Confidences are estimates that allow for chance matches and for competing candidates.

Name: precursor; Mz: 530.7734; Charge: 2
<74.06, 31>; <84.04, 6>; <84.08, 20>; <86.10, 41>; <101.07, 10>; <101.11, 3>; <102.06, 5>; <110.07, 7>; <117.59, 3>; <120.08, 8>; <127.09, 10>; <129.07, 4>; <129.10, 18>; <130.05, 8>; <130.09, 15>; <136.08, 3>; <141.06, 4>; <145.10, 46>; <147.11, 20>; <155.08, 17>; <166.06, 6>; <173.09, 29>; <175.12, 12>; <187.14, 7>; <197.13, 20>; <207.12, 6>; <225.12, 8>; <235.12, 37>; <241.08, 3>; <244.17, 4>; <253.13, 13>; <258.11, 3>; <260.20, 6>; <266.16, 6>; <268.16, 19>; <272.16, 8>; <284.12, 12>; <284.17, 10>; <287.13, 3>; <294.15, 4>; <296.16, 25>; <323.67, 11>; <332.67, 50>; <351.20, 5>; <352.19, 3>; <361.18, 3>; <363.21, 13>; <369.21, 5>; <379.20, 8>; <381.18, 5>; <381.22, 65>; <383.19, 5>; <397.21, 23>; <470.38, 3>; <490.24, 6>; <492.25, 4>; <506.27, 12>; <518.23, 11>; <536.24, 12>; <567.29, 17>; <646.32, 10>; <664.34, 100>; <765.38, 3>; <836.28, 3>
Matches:
1. (pyro)-QLATPGEPHK (confidence 99%)
Intensity explained: 84%
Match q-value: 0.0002
Source protein: DUF1579 domain-containing protein (NITMOv2_0449, A0A0K2G7H0)
Organism: Nitrospira moscoviensis
Observed mass: 1059.532 Da
Assigned peaks: {"y1 +K": 147.11, "y2 +H": 284.17, "y3 +P": 381.22, "y5 +GE": 567.29, "y6 +P": 664.34, "y6 2+": 332.67, "y7 +T": 765.38, "y7 2+": 383.19, "b2 +(pyro)-QL": 225.12, "b3 +A": 296.16, "b4 +T": 397.21, "y1-H2O": 129.10, "y1-NH3": 130.09, "y2-H2O": 266.16, "y3-H2O": 363.21, "y4-H2O": 492.25, "y6-H2O": 646.32, "y6-H2O 2+": 323.67, "b4-H2O": 379.20, "a1": 84.04, "a2": 197.13, "a3": 268.16, "a4": 369.21, "internal PG-CO": 127.09, "internal AT-CO": 145.10, "internal PG": 155.08, "internal AT": 173.09, "internal PH-CO": 207.12, "internal PH": 235.12, "internal PGE": 284.12, "internal PGEP": 381.18, "internal PGEPH": 518.23, "imm T": 74.06, "imm K-NH3": 84.08, "imm L/I": 86.10, "imm Q": 101.07, "imm K": 101.11, "imm E": 102.06, "imm H": 110.07}

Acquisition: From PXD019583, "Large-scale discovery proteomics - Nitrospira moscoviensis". This one is from Nitrospira moscoviensis. Conditions of this sample: run type: fraction series; strain: M-1; genome: NZ_CP011801.1; material: cells; medium: NOB mineral salts medium with nitrite; setting: membrane bioreactor, steady state; extract: soluble protein fraction, high pH reversed-phase fractionated; fraction: high pH fraction 2. Protease for the digest: trypsin. Acquired on Q Exactive.